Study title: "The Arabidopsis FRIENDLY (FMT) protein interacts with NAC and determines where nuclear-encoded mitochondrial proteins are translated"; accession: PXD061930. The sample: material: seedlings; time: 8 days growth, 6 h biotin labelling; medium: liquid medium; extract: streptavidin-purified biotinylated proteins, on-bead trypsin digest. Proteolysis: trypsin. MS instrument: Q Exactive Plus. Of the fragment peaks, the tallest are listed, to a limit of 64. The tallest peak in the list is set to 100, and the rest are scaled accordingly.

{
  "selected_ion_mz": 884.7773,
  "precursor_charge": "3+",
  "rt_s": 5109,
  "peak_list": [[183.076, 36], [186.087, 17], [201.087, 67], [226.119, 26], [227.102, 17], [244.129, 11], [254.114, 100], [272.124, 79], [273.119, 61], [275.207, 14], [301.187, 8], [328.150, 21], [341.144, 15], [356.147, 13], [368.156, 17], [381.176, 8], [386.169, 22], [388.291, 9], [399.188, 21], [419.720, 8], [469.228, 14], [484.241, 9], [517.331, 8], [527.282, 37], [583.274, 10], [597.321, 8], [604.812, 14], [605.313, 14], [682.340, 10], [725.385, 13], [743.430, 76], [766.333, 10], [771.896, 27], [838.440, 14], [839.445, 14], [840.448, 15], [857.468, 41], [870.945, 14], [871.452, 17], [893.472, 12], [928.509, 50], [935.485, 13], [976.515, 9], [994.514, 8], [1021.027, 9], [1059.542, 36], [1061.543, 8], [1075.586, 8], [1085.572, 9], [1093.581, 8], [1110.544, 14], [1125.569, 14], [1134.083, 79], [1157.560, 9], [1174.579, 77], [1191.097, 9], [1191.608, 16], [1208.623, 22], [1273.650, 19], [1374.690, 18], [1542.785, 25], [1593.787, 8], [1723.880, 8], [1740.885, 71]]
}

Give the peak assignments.
275.207 y2, 388.291 y3, 517.331 y4, 743.430 y6, 857.468 y7, 928.509 y8, 1059.542 y9, 1174.579 y10, 1273.650 y11, 1374.690 y12, 1542.785 y14, 771.896 y14^2, 1740.885 y16, 870.945 y16^2, 1021.027 y19^2, 1134.083 y21^2, 1191.097 y22^2, 201.087 b2, 272.124 b3, 386.169 b4, 1110.544 b11, 1593.787 b16, 840.448 y7-NH3, 1157.560 y10-NH3, 1125.569 y21-NH3^2, 183.076 b2-H2O, 254.114 b3-H2O, 368.156 b4-H2O, 766.333 b8-H2O, 244.129 a3, 186.087 AN internal, 227.102 PE internal, 273.119 SAN internal, 301.187 TAK internal, 328.150 PET internal, 341.144 NPE internal, 356.147 PEE internal, 399.188 PETA internal, 469.228 PEEL internal, 484.241 PATVD internal, 527.282 PETAK internal, 597.321 PEELK internal, 871.452 y16^2 isotope, 1191.608 y22^2 isotope

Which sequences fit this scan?
(ac)-ASANPETAKPTPATVDMANPEELKK (99%)

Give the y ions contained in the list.
y2, y3, y4, y6, y7, y8, y9, y10, y11, y12, y14, y16, y19, y21 and y22.